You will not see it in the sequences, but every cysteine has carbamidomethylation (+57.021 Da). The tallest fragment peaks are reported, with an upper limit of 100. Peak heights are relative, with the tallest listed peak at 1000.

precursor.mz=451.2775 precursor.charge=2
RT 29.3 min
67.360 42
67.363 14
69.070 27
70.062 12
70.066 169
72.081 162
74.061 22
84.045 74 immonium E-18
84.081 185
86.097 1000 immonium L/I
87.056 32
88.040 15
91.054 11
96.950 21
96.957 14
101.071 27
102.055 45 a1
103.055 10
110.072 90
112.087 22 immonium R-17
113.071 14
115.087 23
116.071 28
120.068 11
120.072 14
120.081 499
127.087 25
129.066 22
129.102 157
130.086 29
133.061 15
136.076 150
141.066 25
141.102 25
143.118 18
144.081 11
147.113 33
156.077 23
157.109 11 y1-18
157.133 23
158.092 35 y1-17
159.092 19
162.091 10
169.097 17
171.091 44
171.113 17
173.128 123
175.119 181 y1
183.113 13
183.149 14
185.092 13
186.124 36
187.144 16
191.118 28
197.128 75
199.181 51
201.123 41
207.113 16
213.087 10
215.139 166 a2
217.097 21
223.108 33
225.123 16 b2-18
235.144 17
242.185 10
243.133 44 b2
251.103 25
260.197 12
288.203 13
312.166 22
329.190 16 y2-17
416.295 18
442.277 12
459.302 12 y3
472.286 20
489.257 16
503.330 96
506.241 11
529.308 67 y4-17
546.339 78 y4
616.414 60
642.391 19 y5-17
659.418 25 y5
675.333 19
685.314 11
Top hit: ELISLK(+43.01)R (tentative)
Measured neutral mass: 900.540 Da

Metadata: Protease: trypsin. Fragmentation type: HCD.